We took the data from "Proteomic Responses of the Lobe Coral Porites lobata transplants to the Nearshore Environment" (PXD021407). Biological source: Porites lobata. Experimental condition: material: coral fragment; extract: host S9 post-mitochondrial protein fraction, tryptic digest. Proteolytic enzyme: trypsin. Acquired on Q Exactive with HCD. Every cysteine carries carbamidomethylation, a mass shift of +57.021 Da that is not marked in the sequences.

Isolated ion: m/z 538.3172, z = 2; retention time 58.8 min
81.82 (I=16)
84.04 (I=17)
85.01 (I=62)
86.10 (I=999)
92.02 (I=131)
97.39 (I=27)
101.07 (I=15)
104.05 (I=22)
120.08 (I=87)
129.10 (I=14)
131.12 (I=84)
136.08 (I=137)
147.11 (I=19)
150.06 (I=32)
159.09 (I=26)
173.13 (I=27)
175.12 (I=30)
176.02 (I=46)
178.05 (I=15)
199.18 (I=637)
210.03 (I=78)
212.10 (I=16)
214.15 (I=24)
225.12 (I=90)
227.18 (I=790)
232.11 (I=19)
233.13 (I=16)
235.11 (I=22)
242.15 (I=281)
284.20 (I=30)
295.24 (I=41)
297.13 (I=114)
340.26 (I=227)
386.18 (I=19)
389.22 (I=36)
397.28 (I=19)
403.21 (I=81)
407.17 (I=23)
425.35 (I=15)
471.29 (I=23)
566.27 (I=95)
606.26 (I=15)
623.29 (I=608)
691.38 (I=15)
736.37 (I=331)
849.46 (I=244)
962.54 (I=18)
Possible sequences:
  LLLIGYGGNR, 99%
PTMs: none; Formula: C49H82N14O13; Calculated monoisotopic mass: 1074.6186 Da; Mass error: +1.2 ppm; Cleavages seen: 7 of 9; Residues whose order the peaks leave open: G7-N9
Interpreted peaks: 86.10 (imm L/I) | 136.08 (imm Y) | 175.12 (y1) | 199.18 (a2) | 227.18 (b2) | 284.20 (int. LIG) | 340.26 (b3) | 386.18 (y4-NH3) | 397.28 (int. LLIG) | 403.21 (y4) | 566.27 (y5) | 606.26 (y6-NH3) | 623.29 (y6) | 736.37 (y7) | 849.46 (y8) | 962.54 (y9)